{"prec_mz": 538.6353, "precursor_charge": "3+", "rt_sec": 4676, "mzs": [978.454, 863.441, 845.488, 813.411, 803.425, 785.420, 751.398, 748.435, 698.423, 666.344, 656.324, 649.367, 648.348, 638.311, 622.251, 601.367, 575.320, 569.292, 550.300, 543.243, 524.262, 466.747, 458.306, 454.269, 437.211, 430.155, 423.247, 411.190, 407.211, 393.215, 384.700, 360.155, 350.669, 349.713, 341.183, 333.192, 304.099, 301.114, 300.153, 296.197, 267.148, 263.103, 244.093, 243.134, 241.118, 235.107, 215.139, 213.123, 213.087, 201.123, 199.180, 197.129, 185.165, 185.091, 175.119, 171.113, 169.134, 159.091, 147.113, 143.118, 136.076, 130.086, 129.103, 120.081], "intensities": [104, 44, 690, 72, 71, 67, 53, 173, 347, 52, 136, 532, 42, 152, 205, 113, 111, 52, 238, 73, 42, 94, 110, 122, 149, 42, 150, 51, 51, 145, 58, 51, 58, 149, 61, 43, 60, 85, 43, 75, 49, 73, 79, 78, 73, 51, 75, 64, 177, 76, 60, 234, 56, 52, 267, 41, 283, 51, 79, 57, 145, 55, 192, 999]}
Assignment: ELIDQGIPVVLFDR, high, 99%
Calculated monoisotopic mass: 1612.8825 Da
Intensity explained: 56%
Bond coverage: 8 of 13
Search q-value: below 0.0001
Stretches of unproven order: E1-L2, I3-G6, F12-D13
Fragment matches:
ion	m/z
immonium F	120.081
y7	845.488
y5	649.367
PV-CO internal	169.134
y1	175.119
y4	550.300
PV internal	197.129
y6	748.435
b6-H2O	638.311
y7++	423.247
y3	437.211
b6	656.324
DQG internal	301.114
DQ internal	244.093
b2	243.134
PVV internal	296.197
a2	215.139
FD internal	263.103
GI-CO internal	143.118
b7-H2O	751.398
FD-CO internal	235.107
GI internal	171.113

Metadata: The sample was obtained from Maribacter sp. MAR_2009_72. Sample details: strain: MAR_2009_72 (DSM 29384); material: cells; medium: HaHa_100V with 0.3 g/L casamino acids; treatment: galactose; dose: 2 g/L; time: harvest at OD600 0.25. The protease used was trypsin. Peptides were fragmented with HCD and the spectra were recorded on Q Exactive HF.